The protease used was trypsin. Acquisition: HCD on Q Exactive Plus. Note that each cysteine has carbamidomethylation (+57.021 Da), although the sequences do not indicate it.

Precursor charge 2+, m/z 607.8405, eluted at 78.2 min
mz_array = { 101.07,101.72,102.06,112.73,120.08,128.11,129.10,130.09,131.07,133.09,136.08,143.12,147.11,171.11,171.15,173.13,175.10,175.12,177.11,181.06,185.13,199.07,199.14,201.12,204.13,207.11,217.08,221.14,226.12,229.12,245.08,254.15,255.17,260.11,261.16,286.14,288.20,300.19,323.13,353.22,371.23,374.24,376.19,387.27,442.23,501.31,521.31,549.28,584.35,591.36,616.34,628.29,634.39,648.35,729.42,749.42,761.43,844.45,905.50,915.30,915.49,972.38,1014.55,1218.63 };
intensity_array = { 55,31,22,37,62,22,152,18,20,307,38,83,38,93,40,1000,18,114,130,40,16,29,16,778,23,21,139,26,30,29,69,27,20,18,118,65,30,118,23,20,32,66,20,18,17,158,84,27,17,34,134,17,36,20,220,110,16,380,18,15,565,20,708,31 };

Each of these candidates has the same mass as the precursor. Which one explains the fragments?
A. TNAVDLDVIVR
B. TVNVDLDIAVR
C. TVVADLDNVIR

C - TVVADLDNVIR.

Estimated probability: 99%
Fragment assignments: 143.12 is int(VA-28) | 171.11 is int(VA) | 171.15 is int(VV-28) | 173.13 is a(2) | 175.12 is y(1) | 199.14 is int(VV) | 201.12 is b(2) | 229.12 is int(DL) | 286.14 is int(VAD) | 288.20 is y(2) | 300.19 is b(3) | 353.22 is b(4)-18 | 371.23 is b(4) | 387.27 is y(3) | 442.23 is int(LDNV) | 501.31 is y(4) | 616.34 is y(5) | 729.42 is y(6) | 844.45 is y(7) | 915.49 is y(8) | 1014.55 is y(9)